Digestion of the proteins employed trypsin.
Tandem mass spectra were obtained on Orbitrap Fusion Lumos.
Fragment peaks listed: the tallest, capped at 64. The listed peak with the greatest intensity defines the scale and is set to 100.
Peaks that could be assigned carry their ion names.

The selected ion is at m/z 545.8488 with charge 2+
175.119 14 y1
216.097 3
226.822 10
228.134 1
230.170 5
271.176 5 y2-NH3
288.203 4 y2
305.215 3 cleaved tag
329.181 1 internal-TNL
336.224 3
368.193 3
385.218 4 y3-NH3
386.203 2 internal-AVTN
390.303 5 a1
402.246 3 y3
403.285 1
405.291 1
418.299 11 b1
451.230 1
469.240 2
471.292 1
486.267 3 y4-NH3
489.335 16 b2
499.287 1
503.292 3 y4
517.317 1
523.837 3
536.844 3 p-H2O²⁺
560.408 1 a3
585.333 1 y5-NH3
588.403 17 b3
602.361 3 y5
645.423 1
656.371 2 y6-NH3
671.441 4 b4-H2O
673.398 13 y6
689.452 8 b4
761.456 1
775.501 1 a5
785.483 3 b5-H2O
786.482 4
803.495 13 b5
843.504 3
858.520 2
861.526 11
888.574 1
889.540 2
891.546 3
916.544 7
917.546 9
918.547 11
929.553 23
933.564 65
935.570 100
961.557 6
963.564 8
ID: (tmtpro)-IAVTNLR (confidence 99%)
Mods: a TMTpro tag on the N-terminus
Theoretical neutral mass: 1089.6831 Da
Precursor mass error: -0.0 ppm
Cleavages seen: 6 of 6
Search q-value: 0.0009
Precursor neutral mass: 1089.683 Da